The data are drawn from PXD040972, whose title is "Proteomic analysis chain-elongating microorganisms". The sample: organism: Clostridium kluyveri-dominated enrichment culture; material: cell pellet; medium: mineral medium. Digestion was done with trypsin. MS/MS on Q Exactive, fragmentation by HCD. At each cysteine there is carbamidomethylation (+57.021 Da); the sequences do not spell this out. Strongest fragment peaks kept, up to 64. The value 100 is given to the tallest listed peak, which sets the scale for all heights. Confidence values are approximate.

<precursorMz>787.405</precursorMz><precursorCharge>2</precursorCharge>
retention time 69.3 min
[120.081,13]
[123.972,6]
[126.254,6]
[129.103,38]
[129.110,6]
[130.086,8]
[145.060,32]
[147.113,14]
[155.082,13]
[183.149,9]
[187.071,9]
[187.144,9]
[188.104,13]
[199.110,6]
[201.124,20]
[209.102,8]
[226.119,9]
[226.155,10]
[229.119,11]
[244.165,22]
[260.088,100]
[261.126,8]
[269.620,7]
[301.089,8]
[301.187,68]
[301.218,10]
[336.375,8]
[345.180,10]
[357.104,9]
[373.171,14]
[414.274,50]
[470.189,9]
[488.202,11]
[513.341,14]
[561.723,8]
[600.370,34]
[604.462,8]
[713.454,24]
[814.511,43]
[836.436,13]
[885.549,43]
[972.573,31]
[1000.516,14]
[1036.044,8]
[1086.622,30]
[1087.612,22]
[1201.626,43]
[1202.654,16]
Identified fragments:
129.10 y1-18
130.09 y1-17
145.06 b2
147.11 y1
155.08 internal GP
201.12 internal LS
226.16 y2-18
229.12 internal DL
244.17 y2
260.09 b3
301.19 y3
373.17 b4
414.27 y4
470.19 b5-18
488.20 b5
513.34 y5
600.37 y6
713.45 y7
814.51 y8
885.55 y9
972.57 y10
1086.62 y11
1201.63 y12
Sequence: SGDLDNSATLSVIGPK - very high, 99%
Mods: none; Calculated mass: 1572.7995 Da; Bonds covered: 14 of 15; Precursor neutral mass: 1572.795 Da; Residues the ladder does not order: S1-G2